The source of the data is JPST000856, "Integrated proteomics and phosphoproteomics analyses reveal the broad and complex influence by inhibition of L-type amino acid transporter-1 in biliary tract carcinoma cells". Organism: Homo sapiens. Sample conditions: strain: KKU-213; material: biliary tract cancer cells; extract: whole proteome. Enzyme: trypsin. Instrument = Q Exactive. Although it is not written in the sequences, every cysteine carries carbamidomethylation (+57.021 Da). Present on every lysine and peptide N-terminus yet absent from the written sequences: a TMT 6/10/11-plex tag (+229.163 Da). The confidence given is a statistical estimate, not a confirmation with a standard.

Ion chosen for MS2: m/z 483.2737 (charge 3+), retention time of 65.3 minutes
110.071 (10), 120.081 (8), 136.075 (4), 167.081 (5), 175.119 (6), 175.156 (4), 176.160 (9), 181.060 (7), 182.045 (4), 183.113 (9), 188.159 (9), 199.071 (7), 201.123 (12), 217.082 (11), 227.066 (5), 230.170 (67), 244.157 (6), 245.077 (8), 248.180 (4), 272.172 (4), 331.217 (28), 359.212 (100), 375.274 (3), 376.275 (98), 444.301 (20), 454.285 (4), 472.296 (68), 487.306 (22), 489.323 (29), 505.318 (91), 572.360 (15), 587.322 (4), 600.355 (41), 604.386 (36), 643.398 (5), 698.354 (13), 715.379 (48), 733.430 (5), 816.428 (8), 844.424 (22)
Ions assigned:
- b1, 359.212
- y1, 376.275
- y2, 505.318
- b2, 472.296
- whole tag, 230.170
- b4, 715.379
- b3, 600.355
- y3, 604.386
- a1, 331.217
- b5, 844.424
- y2-H2O, 487.306
- a2, 444.301
- a3, 572.360
- b4-NH3, 698.354
- int N[+0.9840]E-CO, 217.082
- a5, 816.428
- int N[+0.9840]E, 245.077
- y2-H2O++, 244.157
- int N[+0.9840]E-H2O, 227.066
- y4, 733.430
- b2-H2O, 454.285
Match: ELQN[+0.9840]EVEK, 99%
Modifications: deamidation on N4
Precursor mass error: +1.4 ppm
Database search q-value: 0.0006
Neutral mass: 1446.799 Da